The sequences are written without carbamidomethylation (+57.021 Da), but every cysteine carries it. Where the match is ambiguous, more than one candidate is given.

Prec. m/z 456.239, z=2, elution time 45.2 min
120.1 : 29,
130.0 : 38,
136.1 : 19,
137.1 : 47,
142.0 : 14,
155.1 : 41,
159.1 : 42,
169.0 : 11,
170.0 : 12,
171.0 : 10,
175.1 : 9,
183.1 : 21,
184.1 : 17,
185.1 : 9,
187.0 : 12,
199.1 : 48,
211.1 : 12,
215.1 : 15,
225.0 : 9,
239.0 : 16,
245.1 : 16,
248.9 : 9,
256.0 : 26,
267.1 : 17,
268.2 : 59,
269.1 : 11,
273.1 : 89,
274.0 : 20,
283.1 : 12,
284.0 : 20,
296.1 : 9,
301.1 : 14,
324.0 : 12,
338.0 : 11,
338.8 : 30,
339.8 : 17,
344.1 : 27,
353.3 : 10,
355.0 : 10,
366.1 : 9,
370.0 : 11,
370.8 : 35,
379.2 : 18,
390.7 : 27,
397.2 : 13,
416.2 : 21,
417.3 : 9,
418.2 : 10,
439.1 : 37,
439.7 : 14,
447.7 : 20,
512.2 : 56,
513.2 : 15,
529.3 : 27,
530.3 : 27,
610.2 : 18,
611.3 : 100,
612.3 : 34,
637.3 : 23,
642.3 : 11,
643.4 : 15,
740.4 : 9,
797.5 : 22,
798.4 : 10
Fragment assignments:
  611.3 y5
  273.1 a2
  268.2 y2
  512.2 y4
  137.1 y1-H2O
  159.1 imm W
  155.1 y1
  612.3 y5 M+1
  797.5 y6
  284.0 b2-NH3
  379.2 y3-H2O
  513.2 y4 M+1
  301.1 b2
  397.2 y3
  283.1 b2-H2O
  798.4 y6 M+1
Proposed peptides:
1. NWVDELK[Label:13C(6)15N(2)], probability 0.99
PTMs: a heavy SILAC label on K7
Calculated mass: 910.4640 Da
Explained intensity: 41%
Organism: Saccharomyces cerevisiae

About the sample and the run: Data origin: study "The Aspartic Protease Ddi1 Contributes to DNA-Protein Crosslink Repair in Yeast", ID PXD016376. The sample was taken from Saccharomyces cerevisiae. The study asks whether the conserved aspartic protease Ddi1 helps repair DNA-protein crosslinks in budding yeast. Chromatin from yeast lacking WSS1 and DDI1, complemented with either wild-type DDI1 or the protease-dead ddi1-D220A and treated with hydroxyurea, was compared by SILAC proteomics. Sample conditions: material: chromatin fraction. Protease for the digest: trypsin. The instrument was Orbitrap Fusion, and the fragmentation method was HCD. MS2 resolution: low (0.5 m/z tolerance).